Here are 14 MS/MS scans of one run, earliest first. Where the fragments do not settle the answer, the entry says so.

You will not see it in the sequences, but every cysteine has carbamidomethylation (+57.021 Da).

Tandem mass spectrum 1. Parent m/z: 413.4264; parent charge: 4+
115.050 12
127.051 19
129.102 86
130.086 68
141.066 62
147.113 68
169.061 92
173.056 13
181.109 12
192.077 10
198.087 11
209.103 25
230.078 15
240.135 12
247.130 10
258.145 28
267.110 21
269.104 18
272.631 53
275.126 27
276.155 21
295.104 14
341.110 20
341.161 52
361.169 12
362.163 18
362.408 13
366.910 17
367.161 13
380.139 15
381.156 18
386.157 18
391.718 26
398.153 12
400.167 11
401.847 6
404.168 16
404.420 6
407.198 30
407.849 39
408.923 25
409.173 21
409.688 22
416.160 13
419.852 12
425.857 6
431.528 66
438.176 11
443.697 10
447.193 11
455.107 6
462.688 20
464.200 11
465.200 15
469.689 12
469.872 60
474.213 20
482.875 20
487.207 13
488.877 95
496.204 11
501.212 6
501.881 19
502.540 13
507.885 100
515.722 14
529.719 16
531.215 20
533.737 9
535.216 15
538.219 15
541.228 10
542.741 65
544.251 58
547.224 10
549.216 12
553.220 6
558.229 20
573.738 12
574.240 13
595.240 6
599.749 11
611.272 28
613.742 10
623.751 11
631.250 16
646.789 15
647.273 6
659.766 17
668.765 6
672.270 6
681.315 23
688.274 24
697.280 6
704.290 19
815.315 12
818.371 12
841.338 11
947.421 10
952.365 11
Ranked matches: none found

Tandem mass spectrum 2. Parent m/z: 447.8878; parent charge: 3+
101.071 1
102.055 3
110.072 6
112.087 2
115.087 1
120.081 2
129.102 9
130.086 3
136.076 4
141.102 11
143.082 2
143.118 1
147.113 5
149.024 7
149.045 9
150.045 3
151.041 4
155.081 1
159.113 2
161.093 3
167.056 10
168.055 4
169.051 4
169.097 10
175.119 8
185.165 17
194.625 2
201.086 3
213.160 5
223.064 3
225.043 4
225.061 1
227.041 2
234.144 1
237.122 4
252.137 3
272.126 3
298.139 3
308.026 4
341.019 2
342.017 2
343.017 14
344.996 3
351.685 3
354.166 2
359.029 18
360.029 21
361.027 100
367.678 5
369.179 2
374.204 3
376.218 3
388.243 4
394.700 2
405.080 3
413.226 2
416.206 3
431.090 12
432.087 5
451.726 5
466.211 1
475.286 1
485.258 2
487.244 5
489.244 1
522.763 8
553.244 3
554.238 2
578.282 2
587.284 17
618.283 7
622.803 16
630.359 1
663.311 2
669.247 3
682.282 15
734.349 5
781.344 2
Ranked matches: unassigned

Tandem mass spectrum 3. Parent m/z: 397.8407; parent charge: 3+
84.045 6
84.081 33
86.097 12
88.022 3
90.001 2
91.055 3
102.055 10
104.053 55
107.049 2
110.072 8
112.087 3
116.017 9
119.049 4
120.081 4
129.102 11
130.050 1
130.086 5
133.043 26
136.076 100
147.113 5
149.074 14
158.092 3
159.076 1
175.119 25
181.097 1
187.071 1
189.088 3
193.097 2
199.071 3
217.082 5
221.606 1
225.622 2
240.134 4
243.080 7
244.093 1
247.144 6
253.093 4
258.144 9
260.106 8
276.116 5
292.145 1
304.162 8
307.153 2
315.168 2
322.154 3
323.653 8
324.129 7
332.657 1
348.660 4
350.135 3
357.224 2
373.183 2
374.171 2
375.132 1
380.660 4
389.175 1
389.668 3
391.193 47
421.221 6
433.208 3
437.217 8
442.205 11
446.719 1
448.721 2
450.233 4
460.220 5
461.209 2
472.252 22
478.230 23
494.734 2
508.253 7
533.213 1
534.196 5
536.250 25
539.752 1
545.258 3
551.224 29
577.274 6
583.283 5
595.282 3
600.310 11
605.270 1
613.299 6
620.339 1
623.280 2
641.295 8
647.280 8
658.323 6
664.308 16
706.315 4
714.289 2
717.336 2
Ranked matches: no confident match

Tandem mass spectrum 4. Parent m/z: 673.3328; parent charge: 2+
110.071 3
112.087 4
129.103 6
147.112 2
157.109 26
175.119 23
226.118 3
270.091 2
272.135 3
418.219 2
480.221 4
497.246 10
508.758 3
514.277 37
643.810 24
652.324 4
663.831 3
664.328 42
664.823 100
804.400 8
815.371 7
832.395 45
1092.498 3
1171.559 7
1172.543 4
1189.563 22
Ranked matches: not identified

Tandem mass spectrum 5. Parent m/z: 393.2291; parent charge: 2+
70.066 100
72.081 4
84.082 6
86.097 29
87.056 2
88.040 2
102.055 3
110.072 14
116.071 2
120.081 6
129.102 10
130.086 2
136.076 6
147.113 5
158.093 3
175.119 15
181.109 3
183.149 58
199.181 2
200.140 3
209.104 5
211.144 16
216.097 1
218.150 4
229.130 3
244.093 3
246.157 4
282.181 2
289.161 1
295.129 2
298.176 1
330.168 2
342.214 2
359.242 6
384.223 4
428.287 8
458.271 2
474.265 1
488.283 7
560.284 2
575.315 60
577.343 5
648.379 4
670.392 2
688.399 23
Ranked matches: unidentified

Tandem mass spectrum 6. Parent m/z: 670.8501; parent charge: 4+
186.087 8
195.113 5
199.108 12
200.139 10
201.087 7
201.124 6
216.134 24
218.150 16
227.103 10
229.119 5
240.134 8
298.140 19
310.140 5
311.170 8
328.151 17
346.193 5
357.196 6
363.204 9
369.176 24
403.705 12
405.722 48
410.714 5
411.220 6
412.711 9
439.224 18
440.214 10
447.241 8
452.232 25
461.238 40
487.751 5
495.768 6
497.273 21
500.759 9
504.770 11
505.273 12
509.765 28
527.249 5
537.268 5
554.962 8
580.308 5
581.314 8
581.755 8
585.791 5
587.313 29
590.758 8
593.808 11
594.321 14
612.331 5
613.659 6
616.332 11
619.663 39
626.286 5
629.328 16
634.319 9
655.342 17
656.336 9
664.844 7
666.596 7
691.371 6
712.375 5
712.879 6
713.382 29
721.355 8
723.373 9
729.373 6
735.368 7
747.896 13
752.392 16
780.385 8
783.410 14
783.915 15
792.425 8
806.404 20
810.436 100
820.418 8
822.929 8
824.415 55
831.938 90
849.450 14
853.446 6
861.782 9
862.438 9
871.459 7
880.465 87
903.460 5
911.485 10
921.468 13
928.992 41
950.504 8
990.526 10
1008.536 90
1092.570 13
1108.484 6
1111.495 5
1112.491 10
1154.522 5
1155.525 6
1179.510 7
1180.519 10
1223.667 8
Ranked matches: no peptide assigned

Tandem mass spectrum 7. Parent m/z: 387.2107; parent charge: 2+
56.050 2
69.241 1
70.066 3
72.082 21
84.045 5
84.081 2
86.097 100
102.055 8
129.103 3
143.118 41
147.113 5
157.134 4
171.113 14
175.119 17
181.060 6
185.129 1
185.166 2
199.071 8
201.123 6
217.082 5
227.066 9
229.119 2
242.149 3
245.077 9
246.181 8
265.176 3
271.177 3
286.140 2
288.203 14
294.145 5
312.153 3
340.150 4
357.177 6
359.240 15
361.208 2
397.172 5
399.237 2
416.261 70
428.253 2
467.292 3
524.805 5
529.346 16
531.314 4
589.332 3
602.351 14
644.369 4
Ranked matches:
1. EDLGALR [0.98]
Calculated mass: 772.4079 Da
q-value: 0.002
Interpreted peaks: 175.119 y_1, 288.203 y_2, 359.240 y_3, 416.261 y_4, 529.346 y_5, 265.176 y_5^2+, 644.369 y_6, 245.077 b_2, 271.177 y_2-NH3, 399.237 y_4-NH3, 227.066 b_2-H2O, 340.150 b_3-H2O, 397.172 b_4-H2O, 102.055 a_1, 217.082 a_2, 143.118 LG-CO internal, 157.134 AL-CO internal, 171.113 LG internal, 185.129 AL internal, 201.123 DL-CO internal, 229.119 DL internal, 242.149 LGA internal, 286.140 DLG internal, 357.177 DLGA internal, 84.045 imm E-H2O, 86.097 imm L/I

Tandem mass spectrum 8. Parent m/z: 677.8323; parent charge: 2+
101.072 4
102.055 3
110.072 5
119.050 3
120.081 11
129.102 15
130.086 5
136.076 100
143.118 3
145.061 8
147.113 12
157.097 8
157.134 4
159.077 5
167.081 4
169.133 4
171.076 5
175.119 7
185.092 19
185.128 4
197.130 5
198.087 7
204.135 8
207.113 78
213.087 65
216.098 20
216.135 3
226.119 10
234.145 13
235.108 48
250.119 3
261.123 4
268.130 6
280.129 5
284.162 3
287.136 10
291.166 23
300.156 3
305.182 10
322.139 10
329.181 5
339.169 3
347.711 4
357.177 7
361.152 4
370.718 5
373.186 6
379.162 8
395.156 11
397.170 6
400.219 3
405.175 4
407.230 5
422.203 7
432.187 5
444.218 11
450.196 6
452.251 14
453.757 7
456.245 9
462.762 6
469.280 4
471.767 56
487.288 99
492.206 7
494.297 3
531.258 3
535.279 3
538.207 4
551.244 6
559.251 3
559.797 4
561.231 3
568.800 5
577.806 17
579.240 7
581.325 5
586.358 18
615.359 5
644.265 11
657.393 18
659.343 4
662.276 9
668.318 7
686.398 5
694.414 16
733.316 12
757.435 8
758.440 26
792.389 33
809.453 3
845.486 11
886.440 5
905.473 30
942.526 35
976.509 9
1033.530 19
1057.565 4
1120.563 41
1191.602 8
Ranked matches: none found

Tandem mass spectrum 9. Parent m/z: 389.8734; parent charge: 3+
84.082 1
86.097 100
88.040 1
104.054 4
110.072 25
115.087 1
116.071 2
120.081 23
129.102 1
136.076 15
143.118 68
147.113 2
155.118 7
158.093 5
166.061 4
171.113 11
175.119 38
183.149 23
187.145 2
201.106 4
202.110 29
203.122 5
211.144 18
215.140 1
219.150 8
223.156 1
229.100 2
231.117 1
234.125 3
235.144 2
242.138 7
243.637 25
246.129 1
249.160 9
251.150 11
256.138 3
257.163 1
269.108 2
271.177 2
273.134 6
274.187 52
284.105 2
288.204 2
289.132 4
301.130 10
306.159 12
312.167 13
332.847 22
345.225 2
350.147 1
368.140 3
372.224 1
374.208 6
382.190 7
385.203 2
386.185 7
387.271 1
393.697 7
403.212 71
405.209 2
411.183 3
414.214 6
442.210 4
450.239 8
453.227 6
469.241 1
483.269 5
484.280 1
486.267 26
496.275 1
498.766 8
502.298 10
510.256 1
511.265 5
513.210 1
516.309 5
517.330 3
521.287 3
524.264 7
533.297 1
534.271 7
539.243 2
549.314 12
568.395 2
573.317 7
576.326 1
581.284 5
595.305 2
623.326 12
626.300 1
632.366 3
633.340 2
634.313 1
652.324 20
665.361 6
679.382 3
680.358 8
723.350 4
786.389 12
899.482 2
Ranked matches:
1. LHMAAAGLPMR [0.90]
Calculated mass: 1166.6053 Da
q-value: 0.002
Interpreted peaks: 175.119 y_1, 306.159 y_2, 403.212 y_3, 202.110 y_3^2+, 573.317 y_5, 251.150 b_2, 382.190 b_3, 453.227 b_4, 524.264 b_5, 595.305 b_6, 652.324 b_7, 158.093 y_1-NH3, 289.132 y_2-NH3, 386.185 y_3-NH3, 385.203 y_8-NH3^2+, 634.313 b_7-H2O, 223.156 a_2, 411.183 HMAA internal, 86.097 imm L/I, 104.054 imm M, 110.072 imm H

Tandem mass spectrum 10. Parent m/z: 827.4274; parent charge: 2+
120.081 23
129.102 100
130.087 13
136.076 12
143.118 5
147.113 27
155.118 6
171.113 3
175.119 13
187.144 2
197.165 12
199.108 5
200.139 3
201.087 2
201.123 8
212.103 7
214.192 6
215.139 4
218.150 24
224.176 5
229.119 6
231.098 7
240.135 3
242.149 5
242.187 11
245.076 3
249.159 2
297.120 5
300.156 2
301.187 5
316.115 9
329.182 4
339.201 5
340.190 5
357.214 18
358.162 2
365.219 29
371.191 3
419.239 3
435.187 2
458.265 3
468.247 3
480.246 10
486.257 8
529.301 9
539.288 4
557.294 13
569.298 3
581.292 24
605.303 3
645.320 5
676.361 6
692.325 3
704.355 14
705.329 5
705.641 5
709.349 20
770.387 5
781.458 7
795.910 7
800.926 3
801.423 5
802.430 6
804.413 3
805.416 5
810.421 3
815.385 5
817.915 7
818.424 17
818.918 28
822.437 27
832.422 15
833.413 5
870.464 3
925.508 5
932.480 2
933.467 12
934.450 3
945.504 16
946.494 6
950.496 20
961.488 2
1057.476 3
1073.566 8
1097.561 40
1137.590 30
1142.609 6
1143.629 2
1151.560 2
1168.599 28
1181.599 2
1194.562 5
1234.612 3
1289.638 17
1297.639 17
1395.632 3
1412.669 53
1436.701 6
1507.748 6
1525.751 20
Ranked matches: no peptide assigned

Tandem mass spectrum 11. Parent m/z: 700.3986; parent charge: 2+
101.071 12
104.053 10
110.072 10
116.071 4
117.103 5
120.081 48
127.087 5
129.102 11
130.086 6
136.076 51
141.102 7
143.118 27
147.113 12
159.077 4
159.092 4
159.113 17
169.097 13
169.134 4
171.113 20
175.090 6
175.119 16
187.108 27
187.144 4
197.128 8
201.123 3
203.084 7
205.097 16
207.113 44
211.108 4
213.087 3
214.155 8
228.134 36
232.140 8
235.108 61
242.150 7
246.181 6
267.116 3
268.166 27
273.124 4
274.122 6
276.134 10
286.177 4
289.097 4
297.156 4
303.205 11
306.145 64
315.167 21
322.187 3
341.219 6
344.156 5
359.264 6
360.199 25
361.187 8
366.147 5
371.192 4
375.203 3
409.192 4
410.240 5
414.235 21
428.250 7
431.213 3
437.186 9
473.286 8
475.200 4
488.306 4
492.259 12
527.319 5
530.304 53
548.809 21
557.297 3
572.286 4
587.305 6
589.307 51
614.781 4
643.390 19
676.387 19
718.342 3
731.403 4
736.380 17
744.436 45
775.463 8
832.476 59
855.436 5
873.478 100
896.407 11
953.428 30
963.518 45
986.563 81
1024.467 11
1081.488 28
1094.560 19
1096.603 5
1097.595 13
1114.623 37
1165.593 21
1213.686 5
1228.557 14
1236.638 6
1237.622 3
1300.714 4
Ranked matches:
1. VSVQIEALGISGAR [0.98]
Calculated mass: 1398.7831 Da
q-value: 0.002
Protein match: YcaO domain-containing protein (EHO51_01070, A0A3G8M366)
Protein positions: 128-141
Interpreted peaks: 175.119 y_1, 744.436 y_8, 873.478 y_9, 986.563 y_10, 1114.623 y_11, 1213.686 y_12, 1300.714 y_13, 187.108 b_2, 286.177 b_3, 414.235 b_4, 527.319 b_5, 1096.603 y_11-H2O, 1097.595 y_11-NH3, 548.809 y_11-H2O^2+, 169.097 b_2-H2O, 268.166 b_3-H2O, 159.113 a_2, 242.150 ALG internal, 297.156 SVQ-H2O internal, 315.167 SVQ internal, 341.219 VQI internal, 371.192 QIE internal, 428.250 SVQI internal, 101.071 imm Q
Apparently also in the isolation window: YAAMMGVSTELVK/2 at m/z 700.35, with 147.113 y_1, 235.108 b_2, 246.181 y_2, 306.145 b_3, 359.264 y_3, 437.186 b_4, 488.306 y_4, 676.387 y_6, 832.476 y_8, 963.518 y_9, 1094.560 y_10, 1165.593 y_11, 1236.638 y_12

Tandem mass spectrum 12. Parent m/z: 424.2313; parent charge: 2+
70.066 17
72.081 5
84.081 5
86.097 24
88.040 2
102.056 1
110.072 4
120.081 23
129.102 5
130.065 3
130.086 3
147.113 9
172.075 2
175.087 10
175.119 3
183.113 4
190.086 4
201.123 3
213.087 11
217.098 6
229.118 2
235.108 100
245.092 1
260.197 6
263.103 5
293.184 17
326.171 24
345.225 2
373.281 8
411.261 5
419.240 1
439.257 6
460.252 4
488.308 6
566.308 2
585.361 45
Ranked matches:
1. DFPDLLK [0.90]
Calculated mass: 846.4487 Da
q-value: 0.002
Interpreted peaks: 147.113 y_1, 260.197 y_2, 373.281 y_3, 488.308 y_4, 585.361 y_5, 293.184 y_5^2+, 263.103 b_2, 129.102 y_1-H2O, 130.086 y_1-NH3, 245.092 b_2-H2O, 88.040 a_1, 235.108 a_2, 201.123 DL-CO internal, 213.087 PD internal, 229.118 DL internal, 326.171 PDL internal, 439.257 PDLL internal, 70.066 imm P, 84.081 imm K-NH3, 86.097 imm L/I, 120.081 imm F

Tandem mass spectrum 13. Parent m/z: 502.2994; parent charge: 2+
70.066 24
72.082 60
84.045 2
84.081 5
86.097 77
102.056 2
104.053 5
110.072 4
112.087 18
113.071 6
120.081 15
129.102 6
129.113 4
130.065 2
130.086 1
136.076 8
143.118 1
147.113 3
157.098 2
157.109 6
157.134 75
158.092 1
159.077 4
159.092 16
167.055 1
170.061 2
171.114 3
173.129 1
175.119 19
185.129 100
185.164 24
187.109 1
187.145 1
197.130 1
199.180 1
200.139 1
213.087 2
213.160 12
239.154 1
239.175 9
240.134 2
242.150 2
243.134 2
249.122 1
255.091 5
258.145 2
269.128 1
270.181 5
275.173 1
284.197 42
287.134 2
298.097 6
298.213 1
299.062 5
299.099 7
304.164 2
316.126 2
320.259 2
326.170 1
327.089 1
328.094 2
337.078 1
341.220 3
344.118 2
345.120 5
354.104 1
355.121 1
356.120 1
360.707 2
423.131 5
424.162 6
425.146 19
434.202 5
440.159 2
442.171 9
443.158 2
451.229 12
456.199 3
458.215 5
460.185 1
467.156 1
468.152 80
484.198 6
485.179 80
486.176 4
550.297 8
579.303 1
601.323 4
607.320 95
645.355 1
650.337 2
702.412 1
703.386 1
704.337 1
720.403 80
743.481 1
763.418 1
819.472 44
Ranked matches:
1. ALVLGIFDR [0.65]
2. something else [0.35]
Interpreted peaks: 175.119 y_1, 550.297 y_4, 607.320 y_5, 304.164 y_5^2+, 720.403 y_6, 360.707 y_6^2+, 819.472 y_7, 185.129 b_2, 284.197 b_3, 157.109 y_1-H2O, 158.092 y_1-NH3, 157.134 a_2, 143.118 LG-CO internal, 171.114 LG internal, 185.164 LV-CO internal, 213.160 LV internal, 270.181 VLG internal, 72.082 imm V, 86.097 imm L/I, 112.087 imm R-NH3, 120.081 imm F, 129.113 imm R

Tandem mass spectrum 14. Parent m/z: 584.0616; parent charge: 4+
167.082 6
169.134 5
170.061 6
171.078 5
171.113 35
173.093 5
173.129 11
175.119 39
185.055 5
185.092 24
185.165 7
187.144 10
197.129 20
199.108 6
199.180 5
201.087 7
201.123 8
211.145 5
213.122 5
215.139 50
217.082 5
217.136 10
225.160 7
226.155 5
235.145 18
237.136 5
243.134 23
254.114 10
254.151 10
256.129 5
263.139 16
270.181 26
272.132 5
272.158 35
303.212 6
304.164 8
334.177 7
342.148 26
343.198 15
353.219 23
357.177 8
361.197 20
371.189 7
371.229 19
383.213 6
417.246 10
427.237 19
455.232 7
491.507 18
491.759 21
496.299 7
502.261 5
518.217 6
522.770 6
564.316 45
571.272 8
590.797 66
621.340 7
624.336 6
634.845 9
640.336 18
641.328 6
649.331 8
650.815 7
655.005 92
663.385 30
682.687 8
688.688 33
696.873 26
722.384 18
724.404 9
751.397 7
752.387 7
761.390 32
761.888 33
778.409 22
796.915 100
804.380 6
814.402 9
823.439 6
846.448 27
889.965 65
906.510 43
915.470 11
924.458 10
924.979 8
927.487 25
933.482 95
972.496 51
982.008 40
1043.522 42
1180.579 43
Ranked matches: not identified

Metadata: Sample origin: Methylocystis hydrogenophila. Recorded for this sample: strain: SC2; material: cells. Proteins were cut into peptides with trypsin. What were the spectra measured on? Q Exactive.